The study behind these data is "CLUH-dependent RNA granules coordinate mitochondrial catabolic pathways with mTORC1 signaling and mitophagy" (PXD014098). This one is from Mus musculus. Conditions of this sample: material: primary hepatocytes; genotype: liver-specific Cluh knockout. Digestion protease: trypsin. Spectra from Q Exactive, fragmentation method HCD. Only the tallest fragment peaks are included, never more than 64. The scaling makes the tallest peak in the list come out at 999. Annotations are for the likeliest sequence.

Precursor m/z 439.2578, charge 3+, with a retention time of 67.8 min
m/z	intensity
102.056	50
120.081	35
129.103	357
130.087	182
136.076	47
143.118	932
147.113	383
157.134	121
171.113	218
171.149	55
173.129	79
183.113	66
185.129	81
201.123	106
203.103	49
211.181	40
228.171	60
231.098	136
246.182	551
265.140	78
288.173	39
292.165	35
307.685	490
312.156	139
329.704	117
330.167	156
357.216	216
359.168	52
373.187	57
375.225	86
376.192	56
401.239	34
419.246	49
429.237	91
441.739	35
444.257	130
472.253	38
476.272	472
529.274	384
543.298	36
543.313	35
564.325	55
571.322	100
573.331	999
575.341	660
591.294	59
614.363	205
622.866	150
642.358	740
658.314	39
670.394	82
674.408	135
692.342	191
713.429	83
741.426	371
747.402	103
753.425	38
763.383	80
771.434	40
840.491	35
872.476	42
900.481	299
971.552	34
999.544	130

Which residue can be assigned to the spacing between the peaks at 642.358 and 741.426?
Between the peaks lies a gap of 99.068, matching valine (V), for which the residue mass is 99.068.

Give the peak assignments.
y1 +K (147.113) | y2 +V (246.182) | y3 +E (375.225) | y4 +T (476.272) | y5 +V (575.341) | y5++ (288.173) | y6 +V (674.408) | y10++ (573.331) | y11++ +V (622.866) | b2 +AV (171.113) | b5 +SRD (529.274) | b5++ (265.140) | b6 +I (642.358) | b7 +V (741.426) | b8 +V (840.491) | y1-H2O (129.103) | y1-NH3 (130.087) | y2-H2O (228.171) | y3-H2O (357.216) | y10-H2O++ (564.325) | a2 (143.118) | a6 (614.363) | a7 (713.429) | int(VT-CO) (173.129) | int(VT-H2O) (183.113) | int(VT) (201.123) | int(TE-CO) (203.103) | int(TE) (231.098) | int(VTE-H2O) (312.156) | int(VTE) (330.167) | int(SRD) (359.168) | int(VVTE) (429.237) | int(SRDI) (472.253) | immonium E (102.056)

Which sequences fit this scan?
#1 AVSRDIVVTEVK (near certain)

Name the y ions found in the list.
y1, y2, y3, y4, y5, y6, y10 and y11.

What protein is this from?
Molybdenum cofactor biosynthesis protein 1 (Mocs1, Q5RKZ7), residues 610 to 621.

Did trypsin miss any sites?
1, on the C-terminal side of R4.